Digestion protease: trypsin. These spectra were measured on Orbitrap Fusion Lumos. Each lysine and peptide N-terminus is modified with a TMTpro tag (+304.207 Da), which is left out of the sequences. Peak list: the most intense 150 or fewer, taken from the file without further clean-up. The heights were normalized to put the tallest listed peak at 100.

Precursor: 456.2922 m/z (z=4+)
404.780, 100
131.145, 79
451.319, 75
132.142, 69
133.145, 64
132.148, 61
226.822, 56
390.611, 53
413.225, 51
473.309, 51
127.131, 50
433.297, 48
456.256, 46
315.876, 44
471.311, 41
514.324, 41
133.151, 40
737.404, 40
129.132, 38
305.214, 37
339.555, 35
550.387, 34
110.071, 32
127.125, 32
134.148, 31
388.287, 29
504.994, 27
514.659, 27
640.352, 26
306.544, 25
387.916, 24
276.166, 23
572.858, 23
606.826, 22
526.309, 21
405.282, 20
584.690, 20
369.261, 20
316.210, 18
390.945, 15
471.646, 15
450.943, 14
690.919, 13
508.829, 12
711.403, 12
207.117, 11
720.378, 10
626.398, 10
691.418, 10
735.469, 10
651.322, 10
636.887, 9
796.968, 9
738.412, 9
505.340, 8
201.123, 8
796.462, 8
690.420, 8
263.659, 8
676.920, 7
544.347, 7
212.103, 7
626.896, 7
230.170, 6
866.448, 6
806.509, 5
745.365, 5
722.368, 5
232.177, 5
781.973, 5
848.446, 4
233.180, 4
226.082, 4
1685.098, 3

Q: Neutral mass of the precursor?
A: (m/z − 1.00728) × 4 = 1821.140 Da.

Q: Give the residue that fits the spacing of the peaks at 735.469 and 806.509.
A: Between the peaks lies a gap of 71.040, matching alanine (A), for which the residue mass is 71.037.

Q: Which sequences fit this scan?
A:
1) AKHAAGQVK: 0.98

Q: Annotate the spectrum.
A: 451.319 y1 +K | 550.387 y2 +V | 735.469 y4 +GQ | 806.509 y5 +A | 404.780 b2^2 +AK | 473.309 b3^2 +H | 315.876 b3^3 | 508.829 b4^2 +A | 339.555 b4^3 | 544.347 b5^2 +A | 572.858 b6^2 +G | 636.887 b7^2 +Q | 110.071 imm(H) | 305.214 intact tag | 127.125 reporter ion | 127.131 reporter ion | 129.132 reporter ion | 131.145 reporter ion | 132.142 reporter ion | 132.148 reporter ion | 133.145 reporter ion | 133.151 reporter ion | 134.148 reporter ion | 316.210 b3^3+i | 405.282 b2^2+i

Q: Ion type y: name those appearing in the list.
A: y1, y2, y4 and y5.